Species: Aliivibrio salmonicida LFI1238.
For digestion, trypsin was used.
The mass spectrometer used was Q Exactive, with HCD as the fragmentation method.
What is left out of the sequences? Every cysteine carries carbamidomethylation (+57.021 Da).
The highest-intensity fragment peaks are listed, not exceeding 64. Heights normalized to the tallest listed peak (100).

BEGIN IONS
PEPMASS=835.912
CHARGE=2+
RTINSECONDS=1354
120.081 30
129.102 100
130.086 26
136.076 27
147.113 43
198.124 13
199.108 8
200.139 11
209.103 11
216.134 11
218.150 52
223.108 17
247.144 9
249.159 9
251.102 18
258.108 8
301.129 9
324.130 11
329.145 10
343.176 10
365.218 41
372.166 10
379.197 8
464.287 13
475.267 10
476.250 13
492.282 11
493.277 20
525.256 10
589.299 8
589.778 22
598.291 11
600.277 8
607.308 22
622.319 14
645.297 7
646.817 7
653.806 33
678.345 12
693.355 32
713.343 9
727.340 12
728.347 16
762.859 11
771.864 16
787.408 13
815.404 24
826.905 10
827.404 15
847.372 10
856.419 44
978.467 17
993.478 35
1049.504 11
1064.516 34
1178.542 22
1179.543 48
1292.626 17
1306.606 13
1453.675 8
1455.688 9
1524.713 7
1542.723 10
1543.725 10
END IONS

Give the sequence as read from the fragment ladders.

The precursor ion (m/z 835.912, charge 2+) has a neutral mass of 1669.809 Da.

y ladder from the C-terminus, baseline water + proton = 19.018:
y1 147.113: +128.095 = K
y2 218.150: +71.037 = A
y3 365.218: +147.068 = F
y4 493.277: +128.059 = Q
y5 622.319: +129.042 = E
y6 693.355: +71.036 = A
y7 856.419: +163.064 = Y
y8 993.478: +137.059 = H
y9 1064.516: +71.038 = A
y10 1179.543: +115.027 = D
y11 1292.626: +113.083 = L/I
y12 1455.688: +163.062 = Y
y13 1542.723: +87.035 = S
How far from the last y ion to MH+? 128.09 = K

The b series is read from the N-terminus and starts from a proton (1.007):
b2 216.134: +215.127 = a mass that would fit K + S
b3 379.197: +163.063 = Y
b4 492.282: +113.085 = L/I
b5 607.308: +115.026 = D
b6 678.345: +71.037 = A
b7 815.404: +137.059 = H
b8 978.467: +163.063 = Y
b9 1049.504: +71.037 = A
b10 1178.542: +129.038 = E
b11 1306.606: +128.064 = Q
b12 1453.675: +147.069 = F
b13 1524.713: +71.038 = A
From the last b ion up to MH+ less water: 128.09 = K

Match: KSYLDAHYAEQFAK, calculated mass 1669.810 Da. Telling L from I takes more than these masses.

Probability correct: 99%
Assignments: {"147.113": "y1", "218.150": "y2", "365.218": "y3", "493.277": "y4", "622.319": "y5", "693.355": "y6", "856.419": "y7", "993.478": "y8", "1064.516": "y9", "1179.543": "y10", "1292.626": "y11", "646.817": "y11++", "1455.688": "y12", "728.347": "y12++", "1542.723": "y13", "771.864": "y13++", "216.134": "b2", "379.197": "b3", "492.282": "b4", "607.308": "b5", "678.345": "b6", "815.404": "b7", "978.467": "b8", "1049.504": "b9", "525.256": "b9++", "1178.542": "b10", "589.778": "b10++", "1306.606": "b11", "653.806": "b11++", "1453.675": "b12", "727.340": "b12++", "1524.713": "b13", "762.859": "b13++", "129.102": "y1-H2O", "130.086": "y1-NH3", "200.139": "y2-H2O", "475.267": "y4-H2O", "476.250": "y4-NH3", "198.124": "b2-H2O", "199.108": "b2-NH3", "589.299": "b5-H2O", "645.297": "b11-NH3++", "464.287": "a4", "787.408": "a7", "826.905": "precursor-H2O++", "827.404": "precursor-NH3++", "209.103": "internal AH", "223.108": "internal SY-CO", "251.102": "internal SY", "258.108": "internal EQ", "301.129": "internal HY", "324.130": "internal DAH", "329.145": "internal AEQ", "372.166": "internal AHY", "120.081": "imm(F)", "136.076": "imm(Y)", "1543.725": "y13 M+1"}